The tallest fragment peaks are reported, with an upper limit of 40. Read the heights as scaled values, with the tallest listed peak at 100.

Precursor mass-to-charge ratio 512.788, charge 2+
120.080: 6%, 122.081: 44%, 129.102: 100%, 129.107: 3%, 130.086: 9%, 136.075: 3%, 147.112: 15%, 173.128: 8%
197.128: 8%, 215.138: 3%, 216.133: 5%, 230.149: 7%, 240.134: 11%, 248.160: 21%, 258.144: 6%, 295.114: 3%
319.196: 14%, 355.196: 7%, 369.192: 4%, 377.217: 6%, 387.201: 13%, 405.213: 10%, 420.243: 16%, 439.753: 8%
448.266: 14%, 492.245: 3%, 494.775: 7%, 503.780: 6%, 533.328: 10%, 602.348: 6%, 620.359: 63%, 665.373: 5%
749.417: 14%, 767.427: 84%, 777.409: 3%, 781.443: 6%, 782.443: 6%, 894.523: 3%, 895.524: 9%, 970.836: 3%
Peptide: [Acetyl]-SKFSLTATK
Probability: 99%
Modified residues: acetylation on the N-terminus; Bonds covered: 8 of 8; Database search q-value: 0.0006; Taxon: Spironucleus salmonicida; Observed mass: 1023.561 Da
Peak annotations: 147.11 y1; 248.16 y2; 319.20 y3; 420.24 y4; 533.33 y5; 620.36 y6; 767.43 y7; 895.52 y8; 448.27 y8++; 258.14 b2; 405.21 b3; 492.25 b4; 777.41 b7; 129.10 y1-H2O; 130.09 y1-NH3; 602.35 y6-H2O; 749.42 y7-H2O; 439.75 y8-NH3++; 240.13 b2-H2O; 387.20 b3-H2O; 230.15 a2; 377.22 a3; 503.78 p-H2O++; 197.13 internal LT-H2O; 215.14 internal LT; 120.08 F immonium

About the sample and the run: Species of origin: Spironucleus salmonicida. The protease used was trypsin. The measurements were made on Orbitrap Fusion Lumos.